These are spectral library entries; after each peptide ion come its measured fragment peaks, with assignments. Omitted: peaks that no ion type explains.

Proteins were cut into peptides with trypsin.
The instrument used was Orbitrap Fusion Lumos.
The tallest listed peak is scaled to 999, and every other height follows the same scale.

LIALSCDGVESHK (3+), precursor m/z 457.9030
129.102/407 y1-H2O
130.086/215 y1-NH3
147.113/428 y1
199.181/999 a2
227.176/239 b2
266.162/82 y2-H2O
284.172/165 y2
298.213/84 b3
371.206/193 y3
481.208/154 y9²⁺
482.239/112 y4-H2O
500.247/215 y4
656.338/313 y6
771.365/209 y7
874.374/290 y8
943.393/160 y9-H2O
961.406/932 y9
1074.483/69 y10
Reliability: 0.99

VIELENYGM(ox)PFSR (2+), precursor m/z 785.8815
136.075/576 Y immonium
175.118/370 y1
185.164/999 a2
213.159/577 b2
342.202/383 b3
489.246/98 y4-NH3
506.272/520 y4
646.330/373 y6-CH4SO
653.307/144 y5
710.327/348 y6
809.393/302 y7-CH4SO
923.433/519 y8-CH4SO
987.432/324 y8
1052.478/698 y9-CH4SO
1116.474/235 y9
1165.562/422 y10-CH4SO
1229.565/162 y10
1294.602/512 y11-CH4SO
Reliability: 0.99

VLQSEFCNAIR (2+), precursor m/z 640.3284
120.081/260 F immonium
158.093/43 y1-NH3
175.119/220 y1
185.165/519 a2
198.087/37 QS-H2O internal
213.160/212 b2
216.098/64 QS internal
242.150/120 LQ internal
288.204/52 y2
341.219/65 b3
359.241/39 y3
428.252/44 b4
473.283/76 y4
525.246/360 y9-H2O²⁺
576.292/237 y5
723.360/419 y6
834.400/39 y7-H2O
852.402/284 y7
921.419/68 b8
939.433/999 y8
1049.480/122 y9-H2O
1050.466/217 y9-NH3
1067.491/612 y9
1180.572/43 y10
Reliability: 0.99

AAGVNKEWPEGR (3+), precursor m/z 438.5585
143.081/316 b2
158.092/170 y1-NH3
159.091/491 W immonium
175.119/596 y1
229.621/194 y4²⁺
232.140/371 y2
361.184/159 y3
372.190/188 y9³⁺
399.235/295 GVNK internal
458.234/999 y4
508.252/128 y8²⁺
586.291/181 y10²⁺
644.315/799 y5
773.359/571 y6
901.446/173 y7
Reliability: 0.99